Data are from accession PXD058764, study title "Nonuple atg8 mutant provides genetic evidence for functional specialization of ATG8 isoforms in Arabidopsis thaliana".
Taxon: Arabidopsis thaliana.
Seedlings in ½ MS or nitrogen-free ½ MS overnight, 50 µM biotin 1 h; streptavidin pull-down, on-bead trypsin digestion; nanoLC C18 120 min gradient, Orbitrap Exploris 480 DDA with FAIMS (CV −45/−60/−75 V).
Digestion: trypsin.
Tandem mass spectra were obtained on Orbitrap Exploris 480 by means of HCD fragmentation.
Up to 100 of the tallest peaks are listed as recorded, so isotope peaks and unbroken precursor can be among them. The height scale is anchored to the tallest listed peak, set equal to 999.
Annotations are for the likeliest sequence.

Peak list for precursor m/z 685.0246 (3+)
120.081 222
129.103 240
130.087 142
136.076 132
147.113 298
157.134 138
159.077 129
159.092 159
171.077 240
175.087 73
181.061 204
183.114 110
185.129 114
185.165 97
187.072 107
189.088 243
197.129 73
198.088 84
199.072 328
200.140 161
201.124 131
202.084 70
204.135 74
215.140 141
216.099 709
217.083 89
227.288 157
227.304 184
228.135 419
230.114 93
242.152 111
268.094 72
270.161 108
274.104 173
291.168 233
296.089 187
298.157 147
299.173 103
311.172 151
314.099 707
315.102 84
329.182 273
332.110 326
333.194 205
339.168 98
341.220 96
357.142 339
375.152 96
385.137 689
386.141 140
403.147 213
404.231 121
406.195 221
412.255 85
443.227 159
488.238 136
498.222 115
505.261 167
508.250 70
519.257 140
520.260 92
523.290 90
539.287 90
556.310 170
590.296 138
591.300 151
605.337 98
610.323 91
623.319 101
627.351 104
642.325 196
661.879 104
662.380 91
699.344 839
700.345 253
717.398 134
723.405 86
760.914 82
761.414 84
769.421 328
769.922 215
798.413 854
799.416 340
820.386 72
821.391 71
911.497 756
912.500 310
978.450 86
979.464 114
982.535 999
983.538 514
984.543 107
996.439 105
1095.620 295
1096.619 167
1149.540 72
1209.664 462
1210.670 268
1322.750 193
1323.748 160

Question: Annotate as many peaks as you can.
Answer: 147.113 y1; 204.135 y2; 291.168 y3; 406.195 y4; 505.261 y5; 642.325 y6; 699.344 y7; 798.413 y8; 911.497 y9; 982.535 y10; 1095.620 y11; 1209.664 y12; 605.337 y12^2; 1322.750 y13; 661.879 y13^2; 769.421 y15^2; 217.083 b2; 332.110 b3; 403.147 b4; 129.103 y1-18; 130.087 y1-17; 488.238 y5-17; 717.398 y14-17^2; 760.914 y15-17^2; 199.072 b2-18; 314.099 b3-18; 385.137 b4-18; 498.222 b5-18; 189.088 a2; 375.152 a4; 157.134 int(AL-28); 159.077 int(DA-28); 183.114 int(LS-18); 185.129 int(AL); 187.072 int(DA); 198.088 int(SQ-18); 200.140 int(LN-28); 201.124 int(LS); 216.099 int(SQ); 228.135 int(LN); 242.152 int(QL); 274.104 int(SDA); 299.173 int(NLA); 311.172 int(LSQ-18); 329.182 int(LSQ); 341.220 int(LNL); 412.255 int(LNLA); 443.227 int(SQLN); 315.102 b3-18 13C; 386.141 b4-18 13C; 662.380 y13^2 13C; 700.345 y7 13C; 761.414 y15-17^2 13C; 769.922 y15^2 13C; 799.416 y8 13C; 912.500 y9 13C; 983.538 y10 13C; 984.543 y10 13C2; 1096.619 y11 13C; 1210.670 y12 13C; 1323.748 y13 13C

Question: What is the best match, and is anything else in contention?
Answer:
1. ESDALSQLNLAIVGHVDSGK 0.99

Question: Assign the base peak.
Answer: The m/z 982.535 peak is y10, meaning the last 10 residues (AIVGHVDSGK), charge 1+.

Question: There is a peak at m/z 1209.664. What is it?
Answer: The peak at m/z 1209.664 is y12: the last 12 residues (NLAIVGHVDSGK), charge 1+.

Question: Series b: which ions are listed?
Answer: b2, b3 and b4.

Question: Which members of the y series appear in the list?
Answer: y1, y2, y3, y4, y5, y6, y7, y8, y9, y10, y11, y12, y13 and y15.